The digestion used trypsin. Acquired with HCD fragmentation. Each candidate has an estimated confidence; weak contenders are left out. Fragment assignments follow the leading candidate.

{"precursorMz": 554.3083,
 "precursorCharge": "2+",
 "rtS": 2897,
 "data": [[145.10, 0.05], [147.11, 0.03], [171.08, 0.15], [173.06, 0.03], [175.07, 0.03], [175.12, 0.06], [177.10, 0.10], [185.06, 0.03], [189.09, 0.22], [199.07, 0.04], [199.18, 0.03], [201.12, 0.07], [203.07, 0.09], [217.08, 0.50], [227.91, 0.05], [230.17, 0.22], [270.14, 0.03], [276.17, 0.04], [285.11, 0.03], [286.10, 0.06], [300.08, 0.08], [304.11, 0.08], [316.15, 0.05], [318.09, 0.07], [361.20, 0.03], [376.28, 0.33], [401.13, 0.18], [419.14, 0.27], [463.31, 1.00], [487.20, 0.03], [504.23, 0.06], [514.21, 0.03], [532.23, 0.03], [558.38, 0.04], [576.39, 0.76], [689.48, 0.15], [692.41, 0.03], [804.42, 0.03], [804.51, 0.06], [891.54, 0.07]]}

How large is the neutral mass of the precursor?
M = (m/z − 1.00728) × 2 = 1106.602 Da.

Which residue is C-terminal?
Residue: lysine (K).

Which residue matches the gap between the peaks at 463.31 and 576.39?
Here the gap is 113.08, a match for leucine or isoleucine (L/I) with its residue mass of 113.08.

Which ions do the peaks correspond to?
376.28 is y1 +K[TMT6plex]; 463.31 is y2 +S; 576.39 is y3 +I; 689.48 is y4 +I; 804.51 is y5 +D; 891.54 is y6 +S; 217.08 is b2 +TD; 304.11 is b3 +S; 419.14 is b4 +D; 532.23 is b5 +I; 558.38 is y3-H2O; 199.07 is b2-H2O; 286.10 is b3-H2O; 401.13 is b4-H2O; 514.21 is b5-H2O; 189.09 is a2; 504.23 is a5; 175.07 is internal-DS-CO; 185.06 is internal-DS-H2O; 201.12 is internal-IS; 203.07 is internal-DS; 300.08 is internal-DSD-H2O; 316.15 is internal-SDI; 318.09 is internal-DSD; 230.17 is tag ion

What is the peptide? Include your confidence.
TDSDIISK[TMT6plex] (99%)